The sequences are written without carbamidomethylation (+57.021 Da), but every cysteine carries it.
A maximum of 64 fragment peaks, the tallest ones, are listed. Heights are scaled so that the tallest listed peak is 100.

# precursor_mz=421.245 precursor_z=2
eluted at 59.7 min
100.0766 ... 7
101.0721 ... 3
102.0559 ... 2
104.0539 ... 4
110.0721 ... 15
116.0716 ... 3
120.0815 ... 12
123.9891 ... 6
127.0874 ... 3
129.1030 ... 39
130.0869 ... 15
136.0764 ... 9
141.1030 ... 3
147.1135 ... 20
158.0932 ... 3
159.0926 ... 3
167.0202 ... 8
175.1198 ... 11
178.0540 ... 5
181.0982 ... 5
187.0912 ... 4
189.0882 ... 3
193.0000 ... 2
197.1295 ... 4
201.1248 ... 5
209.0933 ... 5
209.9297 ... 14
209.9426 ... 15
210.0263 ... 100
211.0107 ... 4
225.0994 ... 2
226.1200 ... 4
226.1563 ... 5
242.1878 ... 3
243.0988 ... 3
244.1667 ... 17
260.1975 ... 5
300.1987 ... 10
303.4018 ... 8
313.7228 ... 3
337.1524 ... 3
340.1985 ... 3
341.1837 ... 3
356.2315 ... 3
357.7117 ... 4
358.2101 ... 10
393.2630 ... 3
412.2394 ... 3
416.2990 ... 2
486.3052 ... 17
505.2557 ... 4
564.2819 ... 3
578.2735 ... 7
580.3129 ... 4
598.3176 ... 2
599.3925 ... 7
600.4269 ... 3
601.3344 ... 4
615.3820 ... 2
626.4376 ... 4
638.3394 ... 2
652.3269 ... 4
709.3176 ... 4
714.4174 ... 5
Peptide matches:
#1 [+27.9949]-VDLKNPK, probability 90%
Mods: formylation on the N-terminus; Calculated mass: 840.4705 Da; Organism: Drosophila melanogaster; Order not fixed by the main ion series: none
Annotation:
100.0766 ... 7 = a1
101.0721 ... 3 = n/a
102.0559 ... 2 = n/a
104.0539 ... 4 = n/a
110.0721 ... 15 = n/a
116.0716 ... 3 = n/a
120.0815 ... 12 = n/a
123.9891 ... 6 = n/a
127.0874 ... 3 = n/a
129.1030 ... 39 = y1-H2O
130.0869 ... 15 = y1-NH3
136.0764 ... 9 = n/a
141.1030 ... 3 = n/a
147.1135 ... 20 = y1
158.0932 ... 3 = n/a
159.0926 ... 3 = n/a
167.0202 ... 8 = n/a
175.1198 ... 11 = n/a
178.0540 ... 5 = n/a
181.0982 ... 5 = n/a
187.0912 ... 4 = n/a
189.0882 ... 3 = n/a
193.0000 ... 2 = n/a
197.1295 ... 4 = n/a
201.1248 ... 5 = n/a
209.0933 ... 5 = n/a
209.9297 ... 14 = n/a
209.9426 ... 15 = n/a
210.0263 ... 100 = n/a
211.0107 ... 4 = n/a
225.0994 ... 2 = n/a
226.1200 ... 4 = n/a
226.1563 ... 5 = y2-H2O
242.1878 ... 3 = n/a
243.0988 ... 3 = b2
244.1667 ... 17 = y2
260.1975 ... 5 = n/a
300.1987 ... 10 = y5(2+)
303.4018 ... 8 = n/a
313.7228 ... 3 = n/a
337.1524 ... 3 = n/a
340.1985 ... 3 = y3-H2O
341.1837 ... 3 = y3-NH3
356.2315 ... 3 = internal-LKN
357.7117 ... 4 = y6(2+)
358.2101 ... 10 = y3
393.2630 ... 3 = n/a
412.2394 ... 3 = parent-H2O(2+)
416.2990 ... 2 = n/a
486.3052 ... 17 = y4
505.2557 ... 4 = n/a
564.2819 ... 3 = n/a
578.2735 ... 7 = n/a
580.3129 ... 4 = b5-H2O
598.3176 ... 2 = b5
599.3925 ... 7 = y5
600.4269 ... 3 = n/a
601.3344 ... 4 = n/a
615.3820 ... 2 = n/a
626.4376 ... 4 = n/a
638.3394 ... 2 = n/a
652.3269 ... 4 = n/a
709.3176 ... 4 = n/a
714.4174 ... 5 = y6

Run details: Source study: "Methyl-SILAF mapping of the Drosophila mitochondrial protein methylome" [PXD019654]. The origin of the sample is Drosophila melanogaster. The digest was prepared with trypsin. Peptides were fragmented with HCD.